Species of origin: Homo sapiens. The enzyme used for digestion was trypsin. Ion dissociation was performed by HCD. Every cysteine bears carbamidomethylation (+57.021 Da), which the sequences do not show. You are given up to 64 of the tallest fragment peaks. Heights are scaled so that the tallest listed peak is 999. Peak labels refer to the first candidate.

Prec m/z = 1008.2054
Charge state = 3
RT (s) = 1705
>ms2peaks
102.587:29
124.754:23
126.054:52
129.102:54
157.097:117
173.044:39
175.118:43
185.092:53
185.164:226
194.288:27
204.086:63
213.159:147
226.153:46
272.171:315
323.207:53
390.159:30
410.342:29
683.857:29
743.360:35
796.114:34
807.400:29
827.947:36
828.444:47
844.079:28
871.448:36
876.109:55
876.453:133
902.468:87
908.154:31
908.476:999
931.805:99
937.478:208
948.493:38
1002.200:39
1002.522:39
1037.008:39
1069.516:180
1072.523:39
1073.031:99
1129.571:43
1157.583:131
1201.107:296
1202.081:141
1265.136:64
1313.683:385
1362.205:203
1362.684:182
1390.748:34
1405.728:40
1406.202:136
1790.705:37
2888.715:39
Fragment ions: y1 +R at 175.118; y2 +P at 272.171; y7 at 743.360; y11 at 1069.516; y20++ at 1037.008; y21++ +A at 1072.523; y23++ +GL at 1157.583; y24++ +S at 1201.107; y25++ +K at 1265.136; y26++ +P at 1313.683; y27++ +P at 1362.205; y28++ +S at 1405.728; y28+++ at 937.478; b2 +VL at 213.159; a2 at 185.164; parent-H2O+++ at 1002.200; parent-NH3+++ at 1002.522; int. SP-CO at 157.097; int. SP at 185.092; int. PK at 226.153; int. PPK at 323.207
Possible peptides:
1. VLSPPKSGLAFSRPSQLSTPAASPSASEPR, probability 0.90
Molecular formula: C132H216N38O43
Calculated monoisotopic mass: 3021.5883 Da
Precursor mass error: +2.0 ppm
Backbone bonds with an ion: 12 of 29
Protein: F-box/WD repeat-containing protein 9 (FBXW9, Q5XUX1)
Location: 37-66
Species: Homo sapiens
Residues the ladder does not order: V1-L2, G8-L9, F11-T19, P20-S23, P24-E28